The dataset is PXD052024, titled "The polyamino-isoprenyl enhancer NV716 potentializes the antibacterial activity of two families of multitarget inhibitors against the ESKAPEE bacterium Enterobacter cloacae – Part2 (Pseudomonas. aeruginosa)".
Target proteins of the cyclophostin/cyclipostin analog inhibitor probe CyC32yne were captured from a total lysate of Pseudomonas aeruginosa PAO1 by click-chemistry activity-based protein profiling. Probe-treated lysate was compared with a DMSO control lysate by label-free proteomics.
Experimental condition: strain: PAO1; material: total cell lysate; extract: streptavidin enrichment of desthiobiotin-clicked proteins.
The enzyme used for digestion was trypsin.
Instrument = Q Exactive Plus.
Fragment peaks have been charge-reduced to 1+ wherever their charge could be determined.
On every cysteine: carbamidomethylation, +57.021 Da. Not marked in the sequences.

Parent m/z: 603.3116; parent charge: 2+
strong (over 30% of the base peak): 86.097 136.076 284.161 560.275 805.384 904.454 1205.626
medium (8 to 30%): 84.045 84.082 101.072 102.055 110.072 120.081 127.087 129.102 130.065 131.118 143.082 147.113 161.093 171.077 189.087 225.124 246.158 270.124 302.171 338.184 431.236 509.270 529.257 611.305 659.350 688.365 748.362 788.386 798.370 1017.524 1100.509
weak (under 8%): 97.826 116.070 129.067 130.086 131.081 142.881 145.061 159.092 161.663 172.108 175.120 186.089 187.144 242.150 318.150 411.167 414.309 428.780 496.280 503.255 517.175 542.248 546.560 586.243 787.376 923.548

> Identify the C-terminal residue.
Lysine, K.

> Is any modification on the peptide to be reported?
No reportable modification.

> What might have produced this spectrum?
{"STLVGHDTFTK": "confident"}

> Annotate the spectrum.
mz,ion
84.082,immonium K-NH3
86.097,immonium L/I
110.072,immonium H
120.081,immonium F
129.102,y(1)-H2O
130.086,y(1)-NH3
147.113,y(1)
161.093,a(2)
171.077,b(2)-H2O
189.087,b(2)
284.161,b(3)-H2O
302.171,b(3)
496.280,y(4)
509.270,y(9)++
611.305,y(5)
748.362,y(6)
787.376,y(7)-H2O
805.384,y(7)
904.454,y(8)

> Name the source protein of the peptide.
Streptavidin (P22629, Streptomyces avidinii), residues 146 to 156.

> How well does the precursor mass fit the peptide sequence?
Theoretical m/z = 603.3117, thus error = -0.1 ppm.

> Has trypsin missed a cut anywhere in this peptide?
The peptide contains none.

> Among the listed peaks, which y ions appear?
y1, y4, y5, y6, y7, y8 and y9.